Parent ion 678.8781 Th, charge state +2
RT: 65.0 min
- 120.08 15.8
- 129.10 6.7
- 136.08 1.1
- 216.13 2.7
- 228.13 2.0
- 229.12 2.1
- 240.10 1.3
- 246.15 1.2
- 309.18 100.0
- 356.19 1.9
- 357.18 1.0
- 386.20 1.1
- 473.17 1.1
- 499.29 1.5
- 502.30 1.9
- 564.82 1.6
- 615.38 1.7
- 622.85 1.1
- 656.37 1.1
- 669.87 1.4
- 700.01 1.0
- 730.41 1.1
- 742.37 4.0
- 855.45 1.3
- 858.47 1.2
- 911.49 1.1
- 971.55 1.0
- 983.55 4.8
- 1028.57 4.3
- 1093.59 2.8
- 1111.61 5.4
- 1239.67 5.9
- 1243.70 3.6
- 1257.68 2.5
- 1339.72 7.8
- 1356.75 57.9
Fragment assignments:
246.15: y2
502.30: y4
615.38: y5
730.41: y6
858.47: y7
971.55: y8
1028.57: y9
1243.70: y11
386.20: b4
499.29: b5
742.37: b7
855.45: b8
983.55: b9
1111.61: b10
1239.67: b11
228.13: y2-H2O
229.12: y2-NH3
356.19: y3-H2O
357.18: y3-NH3
1093.59: b10-H2O
669.87: parent-H2O 2+
1356.75: parent
Ranking:
- (+42.01)-ASKGLQDLKQQV: 0.99
Formula: C58H101N17O20
Mass error: +0.6 ppm
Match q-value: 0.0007
Protein: Adipogenesis regulatory factor (ADIRF, Q15847)
Protein's organism: Homo sapiens
Precursor neutral mass: 1355.742 Da
Order not fixed by the main ion series: S2-K3

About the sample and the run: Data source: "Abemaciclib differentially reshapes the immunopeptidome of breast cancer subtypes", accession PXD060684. The sample originates from Homo sapiens. The sample: strain: CAMA-1; material: cell line; health: breast adenocarcinoma (HR+); treatment: abemaciclib. No enzymatic digestion preceded the measurement of these peptides. These spectra were measured on LTQ FT.